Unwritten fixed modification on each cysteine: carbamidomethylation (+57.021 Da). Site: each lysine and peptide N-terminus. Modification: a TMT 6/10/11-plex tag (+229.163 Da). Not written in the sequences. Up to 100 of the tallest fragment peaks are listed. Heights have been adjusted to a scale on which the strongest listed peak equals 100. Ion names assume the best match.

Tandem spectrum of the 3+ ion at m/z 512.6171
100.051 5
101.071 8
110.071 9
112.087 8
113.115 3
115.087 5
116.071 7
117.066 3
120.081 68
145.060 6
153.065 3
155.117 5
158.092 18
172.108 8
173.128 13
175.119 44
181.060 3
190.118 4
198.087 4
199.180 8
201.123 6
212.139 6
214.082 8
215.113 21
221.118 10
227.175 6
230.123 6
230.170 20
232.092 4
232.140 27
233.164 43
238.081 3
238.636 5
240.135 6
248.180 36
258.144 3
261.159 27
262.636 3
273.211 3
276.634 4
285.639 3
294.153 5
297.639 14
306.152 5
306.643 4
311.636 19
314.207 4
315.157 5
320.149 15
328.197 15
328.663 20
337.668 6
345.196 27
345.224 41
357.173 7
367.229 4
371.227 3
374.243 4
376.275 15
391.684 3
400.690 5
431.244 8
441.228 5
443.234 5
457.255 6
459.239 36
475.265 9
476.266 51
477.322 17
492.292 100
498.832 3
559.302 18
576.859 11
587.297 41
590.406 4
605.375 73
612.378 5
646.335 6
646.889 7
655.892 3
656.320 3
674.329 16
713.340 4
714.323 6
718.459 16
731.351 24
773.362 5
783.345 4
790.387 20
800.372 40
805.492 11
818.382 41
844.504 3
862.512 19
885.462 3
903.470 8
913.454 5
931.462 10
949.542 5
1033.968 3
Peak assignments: 175.119 is y1 +R, 232.140 is y2 +G, 345.224 is y3 +I, 492.292 is y4 +F, 605.375 is y5 +L, 718.459 is y6 +L, 805.492 is y7 +S, 862.512 is y8 +G, 949.542 is y9 +S, 345.196 is b1 +D, 459.239 is b2 +N, 587.297 is b3 +Q, 674.329 is b4 +S, 731.351 is b5 +G, 818.382 is b6 +S, 931.462 is b7 +L, 158.092 is y1-NH3, 215.113 is y2-NH3, 328.197 is y3-NH3, 475.265 is y4-NH3, 844.504 is y8-H2O, 441.228 is b2-H2O, 656.320 is b4-H2O, 713.340 is b5-H2O, 714.323 is b5-NH3, 800.372 is b6-H2O, 913.454 is b7-H2O, 431.244 is a2, 559.302 is a3, 646.335 is a4, 790.387 is a6, 903.470 is a7, 117.066 is internal SG-CO, 145.060 is internal SG, 173.128 is internal SL-CO, 199.180 is internal LL-CO, 201.123 is internal SL, 214.082 is internal SGS-H2O, 227.175 is internal LL, 232.092 is internal SGS, 233.164 is internal LF-CO, 240.135 is internal GSL-H2O, 258.144 is internal GSL, 261.159 is internal LF, 314.207 is internal SLL, 371.227 is internal GSLL, 374.243 is internal LLF, 101.071 is immonium Q, 112.087 is immonium R-NH3, 120.081 is immonium F, 230.170 is tag ion
Assignment: DNQSGSLLFIGR (prob. 0.99)
Precursor mass error: -0.8 ppm
Protein: Serpin H1 (Serpinh1, P19324)
Protein positions: 393-404
Measured neutral mass: 1534.829 Da

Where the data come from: Sample from Mus musculus. Sample details: material: primary lung fibroblasts; tmt channels: control, hypoosmotic, hyperosmotic, low temperature, high temperature (duplicates) mixed in one run. The protein sample was treated with trypsin for digestion. Fragmentation was carried out by HCD, with Q Exactive as the instrument.